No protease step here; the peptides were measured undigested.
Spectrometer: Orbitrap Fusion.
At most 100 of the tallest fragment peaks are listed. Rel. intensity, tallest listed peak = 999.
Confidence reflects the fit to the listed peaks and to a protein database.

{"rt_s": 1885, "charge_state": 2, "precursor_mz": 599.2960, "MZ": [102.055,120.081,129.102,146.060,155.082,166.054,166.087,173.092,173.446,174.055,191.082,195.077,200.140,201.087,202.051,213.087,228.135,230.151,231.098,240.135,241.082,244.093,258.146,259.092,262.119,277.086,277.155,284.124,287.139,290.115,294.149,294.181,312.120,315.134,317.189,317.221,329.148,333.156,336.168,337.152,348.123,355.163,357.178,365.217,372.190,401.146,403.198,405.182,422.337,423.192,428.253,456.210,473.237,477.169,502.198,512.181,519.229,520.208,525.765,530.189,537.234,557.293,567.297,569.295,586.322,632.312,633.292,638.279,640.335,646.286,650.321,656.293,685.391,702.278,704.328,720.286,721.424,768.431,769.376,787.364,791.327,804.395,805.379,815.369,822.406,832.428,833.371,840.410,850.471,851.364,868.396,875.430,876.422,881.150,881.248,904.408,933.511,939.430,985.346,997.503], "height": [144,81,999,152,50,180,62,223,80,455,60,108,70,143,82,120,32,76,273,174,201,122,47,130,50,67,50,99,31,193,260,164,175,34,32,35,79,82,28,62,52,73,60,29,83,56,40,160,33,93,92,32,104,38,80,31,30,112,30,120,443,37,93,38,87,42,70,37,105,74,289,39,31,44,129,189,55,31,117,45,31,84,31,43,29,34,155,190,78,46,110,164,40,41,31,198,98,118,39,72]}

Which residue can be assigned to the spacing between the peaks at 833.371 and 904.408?
Gap 71.037: alanine (A), residue mass 71.037.

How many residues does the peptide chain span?
10 residues long.

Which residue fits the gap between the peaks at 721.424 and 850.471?
That is a gap of 129.047, so it matches glutamate (E) (residue mass 129.043).

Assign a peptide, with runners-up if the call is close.
AEM[+15.9949]EKDLAKF, 99%

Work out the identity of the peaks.
173.092 = a2 | 904.408 = b8 | 840.410 = b8-CH4SO | 720.286 = b6 | 294.181 = y2 | 833.371 = b7 | 102.055 = immonium E | 201.087 = b2 | 769.376 = b7-CH4SO | 284.124 = b3-CH4SO | 933.511 = y8-CH4SO | 567.297 = prec-CH4SO²⁺ | 120.081 = immonium F | 850.471 = y7 | 997.503 = y8 | 166.087 = y1 | 721.424 = y6 | 348.123 = b3 | 277.155 = y2-NH3 | 702.278 = b6-H2O | 656.293 = b6-CH4SO | 477.169 = b4 | 805.379 = a7 | 365.217 = y3

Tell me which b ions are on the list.
b2, b3, b4, b6, b7 and b8.

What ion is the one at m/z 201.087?
The ion b2 accounts for m/z 201.087: the first 2 residues (AE), charge 1+.